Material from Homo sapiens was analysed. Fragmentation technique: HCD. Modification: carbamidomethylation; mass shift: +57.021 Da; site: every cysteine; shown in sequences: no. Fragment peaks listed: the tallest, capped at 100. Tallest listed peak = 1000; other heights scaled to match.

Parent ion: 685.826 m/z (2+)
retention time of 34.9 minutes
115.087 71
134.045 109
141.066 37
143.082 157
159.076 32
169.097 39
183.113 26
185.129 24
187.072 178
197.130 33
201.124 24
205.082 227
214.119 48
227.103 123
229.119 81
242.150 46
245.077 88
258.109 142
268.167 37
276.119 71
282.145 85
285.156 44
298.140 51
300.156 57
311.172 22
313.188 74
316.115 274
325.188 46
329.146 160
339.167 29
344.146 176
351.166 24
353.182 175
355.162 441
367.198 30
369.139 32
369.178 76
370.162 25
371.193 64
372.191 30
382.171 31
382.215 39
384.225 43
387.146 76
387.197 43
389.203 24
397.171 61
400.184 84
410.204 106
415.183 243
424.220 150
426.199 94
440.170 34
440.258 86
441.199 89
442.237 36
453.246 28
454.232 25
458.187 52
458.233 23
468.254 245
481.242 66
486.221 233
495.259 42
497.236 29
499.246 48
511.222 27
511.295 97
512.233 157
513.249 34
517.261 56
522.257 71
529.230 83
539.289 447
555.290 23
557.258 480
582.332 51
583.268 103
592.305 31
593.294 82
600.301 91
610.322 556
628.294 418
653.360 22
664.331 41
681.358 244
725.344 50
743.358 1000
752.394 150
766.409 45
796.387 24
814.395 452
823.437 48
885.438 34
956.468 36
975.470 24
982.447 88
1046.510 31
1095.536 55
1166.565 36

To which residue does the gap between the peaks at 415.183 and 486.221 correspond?
The gap is 71.038, which matches alanine (A), residue mass 71.037.

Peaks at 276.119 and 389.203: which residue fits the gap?
The match is leucine or isoleucine (L/I): gap 113.084, residue mass 113.084.

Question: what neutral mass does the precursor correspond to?
First m/z − 1.00728, then × 2: 1369.637 Da.

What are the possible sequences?
ADEVAAAPEQIAAD (confident, 99%)

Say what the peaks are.
115.087 is int AA-CO, 134.045 is y(1), 143.082 is int AA, 159.076 is a(2), 169.097 is int AP, 185.129 is int IA, 187.072 is b(2), 201.124 is int EV-CO, 205.082 is y(2), 214.119 is int AAA, 227.103 is int PE, 229.119 is int EV, 242.150 is int QI, 245.077 is int DE, 258.109 is y(3)-H2O, 276.119 is y(3), 282.145 is int EVA-H2O, 298.140 is int APE, 300.156 is int EVA, 311.172 is int AAAP, 313.188 is int QIA, 316.115 is b(3), 344.146 is int DEV, 355.162 is int PEQ, 369.178 is int AAPE, 371.193 is y(4)-H2O, 384.225 is int QIAA, 389.203 is y(4), 397.171 is b(4)-H2O, 415.183 is b(4), 426.199 is int APEQ, 486.221 is b(5), 499.246 is y(5)-H2O, 517.261 is y(5), 557.258 is b(6), 600.301 is a(7), 610.322 is int PEQIAA, 628.294 is b(7), 725.344 is b(8), 743.358 is y(7), 796.387 is y(8)-H2O, 814.395 is y(8), 885.438 is y(9), 956.468 is y(10), 982.447 is b(10), 1095.536 is b(11), 1166.565 is b(12)

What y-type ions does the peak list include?
y1, y2, y3, y4, y5, y7, y8, y9 and y10.

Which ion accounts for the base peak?
The m/z 743.358 peak is y(7), meaning the last 7 residues (PEQIAAD), charge 1+.

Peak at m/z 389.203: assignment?
The peak at m/z 389.203 belongs to y(4), i.e. the last 4 residues (IAAD), charge 1+.

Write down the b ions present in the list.
b2, b3, b4, b5, b6, b7, b8, b10, b11 and b12.